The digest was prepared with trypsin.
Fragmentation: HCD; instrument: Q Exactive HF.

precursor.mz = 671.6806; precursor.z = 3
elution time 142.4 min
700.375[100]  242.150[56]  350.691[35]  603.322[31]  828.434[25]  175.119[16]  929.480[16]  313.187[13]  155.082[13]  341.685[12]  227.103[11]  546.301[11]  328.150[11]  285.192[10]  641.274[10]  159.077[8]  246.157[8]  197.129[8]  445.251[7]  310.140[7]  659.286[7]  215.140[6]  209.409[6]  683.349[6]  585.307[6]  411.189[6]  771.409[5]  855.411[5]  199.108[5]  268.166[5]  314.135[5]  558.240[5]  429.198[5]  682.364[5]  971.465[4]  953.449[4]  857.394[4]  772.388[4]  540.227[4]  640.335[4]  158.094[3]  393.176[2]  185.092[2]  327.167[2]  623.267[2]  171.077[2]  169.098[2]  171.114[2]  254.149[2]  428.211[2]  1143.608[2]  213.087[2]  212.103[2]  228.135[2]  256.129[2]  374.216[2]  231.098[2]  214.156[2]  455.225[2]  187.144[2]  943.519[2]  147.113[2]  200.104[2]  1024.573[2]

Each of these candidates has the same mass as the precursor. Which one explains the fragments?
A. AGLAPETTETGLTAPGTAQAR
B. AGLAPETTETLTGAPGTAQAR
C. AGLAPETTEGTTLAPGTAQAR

AGLAPETTETLTGAPGTAQAR, labeled B. Looking at matched b and y ions, we get 14 for A, 16 for B and 13 for C.

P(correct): 99%
Assigned peaks: y7 at 700.375; b3 at 242.150; y7++ at 350.691; y6 at 603.322; y9 at 828.434; y1 at 175.119; y10 at 929.480; b4 at 313.187; internal PG at 155.082; y7-H2O++ at 341.685; internal PE at 227.103; y5 at 546.301; internal PET at 328.150; a4 at 285.192; internal TG at 159.077; y2 at 246.157; internal TL-H2O at 197.129; y4 at 445.251; internal PET-H2O at 310.140; internal PETTET at 659.286; internal TL at 215.140; y7-NH3 at 683.349; y6-H2O at 585.307; y8 at 771.409; internal PE-CO at 199.108; internal PETTE at 558.240; internal PETT at 429.198; y7-H2O at 682.364; b10 at 971.465; b7 at 640.335; y1-NH3 at 158.094; internal TGAP at 327.167; internal AP at 169.098; internal GL at 171.114; y12 at 1143.608; internal ET-H2O at 213.087; internal PGT at 256.129; y3 at 374.216; internal ET at 231.098; a3 at 214.156; internal PGTAQ at 455.225; internal TL-CO at 187.144; internal AQ at 200.104